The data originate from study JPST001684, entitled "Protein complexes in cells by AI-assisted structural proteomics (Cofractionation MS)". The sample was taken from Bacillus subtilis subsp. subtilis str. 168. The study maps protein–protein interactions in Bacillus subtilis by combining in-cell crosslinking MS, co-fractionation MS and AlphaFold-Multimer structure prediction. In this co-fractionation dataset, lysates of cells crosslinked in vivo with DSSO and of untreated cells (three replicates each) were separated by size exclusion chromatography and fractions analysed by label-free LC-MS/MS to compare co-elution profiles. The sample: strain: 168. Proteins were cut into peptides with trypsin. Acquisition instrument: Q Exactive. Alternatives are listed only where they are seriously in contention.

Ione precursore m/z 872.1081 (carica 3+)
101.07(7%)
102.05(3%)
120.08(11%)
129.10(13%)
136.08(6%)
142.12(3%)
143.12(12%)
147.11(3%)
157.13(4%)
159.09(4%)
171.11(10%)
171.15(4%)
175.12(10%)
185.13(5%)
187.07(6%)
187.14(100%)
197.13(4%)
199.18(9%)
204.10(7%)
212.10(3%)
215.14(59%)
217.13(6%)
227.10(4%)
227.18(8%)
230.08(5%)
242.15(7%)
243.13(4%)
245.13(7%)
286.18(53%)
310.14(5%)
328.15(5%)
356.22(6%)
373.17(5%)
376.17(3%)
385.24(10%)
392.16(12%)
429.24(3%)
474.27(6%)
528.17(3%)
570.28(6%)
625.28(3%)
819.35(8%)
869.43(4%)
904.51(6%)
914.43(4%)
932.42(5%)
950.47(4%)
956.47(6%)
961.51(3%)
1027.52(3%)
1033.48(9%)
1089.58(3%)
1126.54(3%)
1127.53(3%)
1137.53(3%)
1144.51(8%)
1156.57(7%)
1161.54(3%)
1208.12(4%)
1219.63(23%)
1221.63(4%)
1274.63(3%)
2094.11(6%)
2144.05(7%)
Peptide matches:
1. TIAVSDPETIELAIQTLKEENDNA | very strong
Molecular formula: C111H184N28O44 | Calculated monoisotopic mass: 2613.3021 Da | Mass error: +0.1 ppm | Cleavages seen: 11 of 23 | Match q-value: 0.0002 | Protein: Malonyl CoA-acyl carrier protein transacylase (fabD, P71019) | Protein's organism: Bacillus subtilis | Order not fixed by the main ion series: T1-I2, S5-I10, L12-A13, K18-D22, N23-A24
Interpreted peaks:
- imm. Q, 101.07
- imm. E, 102.05
- int AV-CO, 143.12
- int IA-CO, 157.13
- int AV, 171.11
- int IA, 185.13
- y(2)-NH3, 187.07
- a(2), 187.14
- b(2)-H2O, 197.13
- y(2), 204.10
- b(2), 215.14
- int PE, 227.10
- int ND, 230.08
- int IQ, 242.15
- int IE, 243.13
- b(3), 286.18
- int PET-H2O, 310.14
- int PET, 328.15
- int IEL, 356.22
- int AVSD, 373.17
- b(4), 385.24
- int PETIE, 570.28
- y(7), 819.35
- y(8), 932.42
- b(10), 1027.52
- y(9), 1033.48
- y(10)-NH3, 1144.51
- b(11), 1156.57
- y(10), 1161.54
- y(11), 1274.63